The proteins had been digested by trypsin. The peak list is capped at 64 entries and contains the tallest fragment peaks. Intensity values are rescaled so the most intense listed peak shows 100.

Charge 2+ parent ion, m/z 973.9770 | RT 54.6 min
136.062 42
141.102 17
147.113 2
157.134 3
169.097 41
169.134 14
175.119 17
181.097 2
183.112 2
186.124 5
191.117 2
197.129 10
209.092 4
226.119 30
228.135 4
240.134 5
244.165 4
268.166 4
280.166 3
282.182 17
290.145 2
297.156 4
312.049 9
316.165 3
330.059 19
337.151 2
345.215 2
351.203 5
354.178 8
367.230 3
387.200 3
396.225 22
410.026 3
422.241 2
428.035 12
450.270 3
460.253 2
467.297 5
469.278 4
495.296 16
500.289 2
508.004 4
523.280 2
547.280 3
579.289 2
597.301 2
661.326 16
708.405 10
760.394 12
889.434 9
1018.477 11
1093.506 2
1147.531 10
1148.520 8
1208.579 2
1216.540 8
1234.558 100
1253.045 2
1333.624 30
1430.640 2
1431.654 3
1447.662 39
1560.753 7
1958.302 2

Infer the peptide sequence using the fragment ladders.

The precursor at m/z 973.9770, charge 2+, has a neutral mass of 1945.939 Da.

Here is the y series, read from the C-terminus and starting from water plus a proton (19.018):
y1 175.119: +156.101 = R
y2 290.145: +115.026 = D
y4 460.253: +170.108 = possibly A + V, or G + L/I
y5 547.280: +87.027 = S
y6 661.326: +114.046 = N
y7 760.394: +99.068 = V
y8 889.434: +129.040 = E
y9 1018.477: +129.043 = E
y10 1147.531: +129.054 = E
y11 1234.558: +87.027 = S
y12 1333.624: +99.066 = V
y13 1447.662: +114.038 = N
y14 1560.753: +113.091 = L/I
From the final y ion to the full peptide (MH+): 386.19 = a gap of unknown composition

b series from the N-terminal end, starting value H+ (1.007):
b ion 316.165: +315.158 = a gap of unknown composition
b ion 387.200: +71.035 = A
b ion 500.289: +113.089 = L/I

Sequence with mass gaps: <315.158>ALNVSEEEVNS<170.108>DR. L = Leu or Ile.

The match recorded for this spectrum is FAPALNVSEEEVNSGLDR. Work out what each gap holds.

315.158 Da is FAP, whose residues add up to 315.158.
170.108 Da is GL, whose residues add up to 170.106.
The whole peptide comes to 1945.938 Da, against 1945.939 measured.

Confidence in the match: very high
Ions assigned: 1234.558: y11; 169.097: internal AP; 1447.662: y13; 1333.624: y12; 396.225: internal PALN; 282.182: internal PAL; 175.119: y1; 141.102: internal AP-28; 495.296: internal PALNV; 661.326: y6; 760.394: y7; 1018.477: y9; 1147.531: y10; 889.434: y8; 1216.540: y11-18; 1560.753: y14; 240.134: internal APA; 228.135: internal LN; 387.200: b4; 1431.654: y13-17 M+1; 316.165: b3; 547.280: y5; 290.145: y2; 500.289: b5; 460.253: y4; 1430.640: y13-17; 191.117: a2; 597.301: b6-17